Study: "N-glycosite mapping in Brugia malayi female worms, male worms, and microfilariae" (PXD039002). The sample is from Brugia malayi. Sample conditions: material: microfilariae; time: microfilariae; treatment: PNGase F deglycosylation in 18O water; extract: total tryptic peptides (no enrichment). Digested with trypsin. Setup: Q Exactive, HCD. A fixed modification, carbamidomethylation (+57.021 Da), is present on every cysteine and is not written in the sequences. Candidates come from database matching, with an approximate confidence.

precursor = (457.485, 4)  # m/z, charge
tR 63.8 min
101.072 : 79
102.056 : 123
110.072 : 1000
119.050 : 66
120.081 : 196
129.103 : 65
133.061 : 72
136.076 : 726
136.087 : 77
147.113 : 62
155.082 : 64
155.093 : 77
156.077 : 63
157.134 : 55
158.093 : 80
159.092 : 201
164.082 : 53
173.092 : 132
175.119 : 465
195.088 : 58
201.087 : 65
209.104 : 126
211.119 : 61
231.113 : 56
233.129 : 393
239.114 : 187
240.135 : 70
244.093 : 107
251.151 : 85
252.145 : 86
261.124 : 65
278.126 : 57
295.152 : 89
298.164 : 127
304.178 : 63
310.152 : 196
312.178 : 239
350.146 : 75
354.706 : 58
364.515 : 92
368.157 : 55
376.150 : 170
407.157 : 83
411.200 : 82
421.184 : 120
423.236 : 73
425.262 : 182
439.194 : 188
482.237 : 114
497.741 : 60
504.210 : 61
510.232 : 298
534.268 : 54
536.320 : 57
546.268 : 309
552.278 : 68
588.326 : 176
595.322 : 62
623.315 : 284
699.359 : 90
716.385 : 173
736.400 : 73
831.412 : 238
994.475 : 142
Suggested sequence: AETHALLPYDQYLHR
Conf.: very high, 99%
Elemental formula: C83H123N23O24
Theoretical neutral mass: 1825.9111 Da
Matched intensity: 80%
Measured neutral mass: 1825.911 Da
Residues the ladder does not order: A1-E2, T3-H4
Fragment ions:
101.072 : 79 <Imm-Q>
102.056 : 123 <Imm-E>
110.072 : 1000 <Imm-H>
119.050 : 66 <?>
120.081 : 196 <?>
129.103 : 65 <?>
133.061 : 72 <?>
136.076 : 726 <Imm-Y>
136.087 : 77 <?>
147.113 : 62 <?>
155.082 : 64 <?>
155.093 : 77 <?>
156.077 : 63 <?>
157.134 : 55 <?>
158.093 : 80 <y1-NH3>
159.092 : 201 <?>
164.082 : 53 <?>
173.092 : 132 <a2>
175.119 : 465 <y1>
195.088 : 58 <?>
201.087 : 65 <b2>
209.104 : 126 <internal HA>
211.119 : 61 <internal TH-CO>
231.113 : 56 <?>
233.129 : 393 <internal PY-CO>
239.114 : 187 <internal TH>
240.135 : 70 <?>
244.093 : 107 <internal DQ>
251.151 : 85 <internal LH>
252.145 : 86 <?>
261.124 : 65 <internal PY>
278.126 : 57 <?>
295.152 : 89 <y2-NH3>
298.164 : 127 <?>
304.178 : 63 <?>
310.152 : 196 <internal THA>
312.178 : 239 <y2>
350.146 : 75 <internal ETH-H2O>
354.706 : 58 <?>
364.515 : 92 <y8+++>
368.157 : 55 <internal ETH>
376.150 : 170 <internal PYD>
407.157 : 83 <internal YDQ>
411.200 : 82 <a4>
421.184 : 120 <b4-H2O>
423.236 : 73 <internal THAL>
425.262 : 182 <y3>
439.194 : 188 <b4>
482.237 : 114 <a5>
497.741 : 60 <y7++>
504.210 : 61 <internal PYDQ>
510.232 : 298 <b5>
534.268 : 54 <?>
536.320 : 57 <?>
546.268 : 309 <y8++>
552.278 : 68 <?>
588.326 : 176 <y4>
595.322 : 62 <a6>
623.315 : 284 <b6>
699.359 : 90 <y5-NH3>
716.385 : 173 <y5>
736.400 : 73 <b7>
831.412 : 238 <y6>
994.475 : 142 <y7>